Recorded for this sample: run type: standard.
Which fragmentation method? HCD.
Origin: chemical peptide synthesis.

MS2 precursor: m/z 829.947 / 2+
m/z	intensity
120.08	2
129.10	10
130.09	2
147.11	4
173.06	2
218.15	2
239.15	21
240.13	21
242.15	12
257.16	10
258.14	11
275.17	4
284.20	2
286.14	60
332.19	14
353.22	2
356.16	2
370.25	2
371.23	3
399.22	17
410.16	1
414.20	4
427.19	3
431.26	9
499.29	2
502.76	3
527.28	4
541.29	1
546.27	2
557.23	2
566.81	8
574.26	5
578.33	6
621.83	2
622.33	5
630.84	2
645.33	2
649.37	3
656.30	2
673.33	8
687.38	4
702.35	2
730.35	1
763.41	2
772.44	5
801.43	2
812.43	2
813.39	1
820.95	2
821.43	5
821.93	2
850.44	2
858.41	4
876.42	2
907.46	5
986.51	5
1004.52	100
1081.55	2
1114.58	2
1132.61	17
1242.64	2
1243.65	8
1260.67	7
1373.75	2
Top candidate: DGLIQKPGSNAFVGGAK
Confidence: 99%
Modified residues: none | Elemental formula: C73H119N21O23 | Matched intensity: 81% | Precursor neutral mass: 1657.879 Da | Stretches of unproven order: none
Ion assignments:
m/z 147.11: y1+
m/z 218.15: y2+
m/z 275.17: y3+
m/z 332.19: y4+
m/z 431.26: y5+
m/z 578.33: y6+
m/z 649.37: y7+
m/z 763.41: y8+
m/z 850.44: y9+
m/z 907.46: y10+
m/z 1004.52: y11+
m/z 502.76: y11++
m/z 1132.61: y12+
m/z 566.81: y12++
m/z 1260.67: y13+
m/z 630.84: y13++
m/z 1373.75: y14+
m/z 687.38: y14++
m/z 772.44: y16++
m/z 173.06: b2+
m/z 286.14: b3+
m/z 399.22: b4+
m/z 527.28: b5+
m/z 541.29: b11++
m/z 129.10: y1-H2O+
m/z 130.09: y1-NH3+
m/z 257.16: y3-H2O+
m/z 986.51: y11-H2O+
m/z 1243.65: y13-NH3+
m/z 621.83: y13-H2O++
m/z 622.33: y13-NH3++
m/z 258.14: a3+
m/z 371.23: a4+
m/z 499.29: a5+
m/z 820.95: prec-H2O++
m/z 821.43: prec-NH3++
m/z 242.15: int(IQ)
m/z 284.20: int(GLI)
m/z 356.16: int(PGSN)
m/z 370.25: int(IQK)
m/z 427.19: int(PGSNA)
m/z 574.26: int(PGSNAF)
m/z 120.08: imm F